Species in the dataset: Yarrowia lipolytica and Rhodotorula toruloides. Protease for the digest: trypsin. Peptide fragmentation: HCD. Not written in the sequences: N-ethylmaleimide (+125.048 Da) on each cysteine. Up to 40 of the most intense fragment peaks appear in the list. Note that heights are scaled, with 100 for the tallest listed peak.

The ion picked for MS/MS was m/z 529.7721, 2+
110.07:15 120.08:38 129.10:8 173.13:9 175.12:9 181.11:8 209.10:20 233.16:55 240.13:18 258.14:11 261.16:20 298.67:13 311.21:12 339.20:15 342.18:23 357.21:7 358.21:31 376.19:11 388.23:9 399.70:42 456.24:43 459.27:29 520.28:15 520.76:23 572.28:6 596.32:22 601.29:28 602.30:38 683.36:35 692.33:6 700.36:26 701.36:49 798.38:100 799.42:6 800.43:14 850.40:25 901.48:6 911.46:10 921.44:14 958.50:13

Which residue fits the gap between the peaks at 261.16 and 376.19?
They sit 115.03 apart, and that matches aspartate (D) (residue mass 115.03).

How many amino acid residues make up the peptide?
Number of residues: 9.

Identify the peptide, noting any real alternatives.
  FLDSHANVR: very high

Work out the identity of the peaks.
immonium H at 110.07; immonium F at 120.08; y1 at 175.12; internal HA-CO at 181.11; internal HA at 209.10; a2 at 233.16; b2 at 261.16; y5++ at 298.67; y6++ at 342.18; b3 at 376.19; y3 at 388.23; y7++ at 399.70; y8++ at 456.24; y4 at 459.27; parent-H2O++ at 520.76; y5 at 596.32; y6 at 683.36; y7 at 798.38; y8 at 911.46